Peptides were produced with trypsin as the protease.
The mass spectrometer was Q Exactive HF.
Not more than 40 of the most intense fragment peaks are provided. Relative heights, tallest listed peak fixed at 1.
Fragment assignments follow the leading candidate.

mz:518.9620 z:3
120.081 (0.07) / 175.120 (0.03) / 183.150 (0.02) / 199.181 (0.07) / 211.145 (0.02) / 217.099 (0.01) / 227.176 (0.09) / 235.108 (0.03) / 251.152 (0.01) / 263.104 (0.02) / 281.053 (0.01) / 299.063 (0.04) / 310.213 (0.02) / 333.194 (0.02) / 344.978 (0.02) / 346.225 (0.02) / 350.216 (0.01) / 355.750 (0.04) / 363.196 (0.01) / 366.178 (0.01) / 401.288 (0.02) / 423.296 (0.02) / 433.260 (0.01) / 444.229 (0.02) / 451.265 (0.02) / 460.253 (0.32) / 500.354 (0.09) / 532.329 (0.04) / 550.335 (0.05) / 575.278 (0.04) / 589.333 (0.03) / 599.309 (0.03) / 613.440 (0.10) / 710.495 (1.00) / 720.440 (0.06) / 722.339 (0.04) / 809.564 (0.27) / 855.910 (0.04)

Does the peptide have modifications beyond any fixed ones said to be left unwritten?
No, none.

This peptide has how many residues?
A total of 14 residues.

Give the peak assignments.
175.120: y1 | 363.196: y3 | 460.253: y4 | 575.278: y5 | 722.339: y6 | 251.152: b2 | 451.265: b4 | 550.335: b5 | 720.440: b7 | 346.225: b3-H2O | 433.260: b4-H2O | 532.329: b5-H2O | 120.081: Imm-F

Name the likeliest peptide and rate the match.
* HLLSVLGLFDPSTR 99%

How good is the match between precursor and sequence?
The computed m/z is 518.9595; the error is therefore +4.9 ppm.

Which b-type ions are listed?
b2, b4, b5 and b7.

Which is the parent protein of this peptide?
Phosphoglycerate mutase family protein (BN1205_018260, A0A125YNC5, Toxoplasma gondii), residues 390 to 403.